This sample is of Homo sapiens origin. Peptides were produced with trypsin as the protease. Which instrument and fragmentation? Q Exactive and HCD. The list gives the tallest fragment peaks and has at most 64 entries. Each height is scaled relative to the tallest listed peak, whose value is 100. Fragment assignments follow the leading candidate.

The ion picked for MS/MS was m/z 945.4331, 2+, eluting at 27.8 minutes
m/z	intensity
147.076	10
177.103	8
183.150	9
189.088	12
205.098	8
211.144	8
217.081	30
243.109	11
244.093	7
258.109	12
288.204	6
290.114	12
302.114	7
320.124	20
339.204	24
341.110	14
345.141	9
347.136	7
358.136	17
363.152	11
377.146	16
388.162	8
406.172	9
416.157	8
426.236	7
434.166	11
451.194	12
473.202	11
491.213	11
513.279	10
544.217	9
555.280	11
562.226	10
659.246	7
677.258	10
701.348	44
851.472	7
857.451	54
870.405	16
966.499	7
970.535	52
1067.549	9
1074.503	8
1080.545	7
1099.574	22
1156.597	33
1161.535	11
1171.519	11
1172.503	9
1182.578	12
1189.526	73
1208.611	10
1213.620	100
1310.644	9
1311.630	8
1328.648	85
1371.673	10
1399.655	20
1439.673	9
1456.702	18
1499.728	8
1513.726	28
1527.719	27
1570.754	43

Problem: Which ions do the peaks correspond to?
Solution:
y2	147.076
y4	363.152
y5	491.213
y7	701.348
y8	857.451
y9	970.535
y10	1099.574
y11	1156.597
y12	1213.620
y13	1328.648
y14	1456.702
y15	1513.726
y16	1570.754
b3	320.124
b4	377.146
b5	434.166
b6	562.226
b7	677.258
b12	1189.526
b14	1399.655
b15	1527.719
y3-H2O	258.109
y4-H2O	345.141
y5-H2O	473.202
y13-H2O	1310.644
y13-NH3	1311.630
y14-NH3	1439.673
b3-H2O	302.114
b5-H2O	416.157
b6-H2O	544.217
b7-H2O	659.246
b12-H2O	1171.519
b12-NH3	1172.503
a5	406.172
a12	1161.535
a14	1371.673
a15	1499.728
int GF-CO	177.103
int PL-CO	183.150
int SE-CO	189.088
int GF	205.098
int PL	211.144
int SE	217.081
int GGQ	243.109
int QD	244.093
int PLQ	339.204
int GGQD	358.136
int PLQS	426.236
int PLQSE	555.280

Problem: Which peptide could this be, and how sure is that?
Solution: DGFGGQDGGELRPLQSEGA
P(correct): 99%

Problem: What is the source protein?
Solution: Prolyl hydroxylase EGLN2 (EGLN2, Q96KS0), residues 78 to 96.

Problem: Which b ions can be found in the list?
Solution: b3, b4, b5, b6, b7, b12, b14 and b15.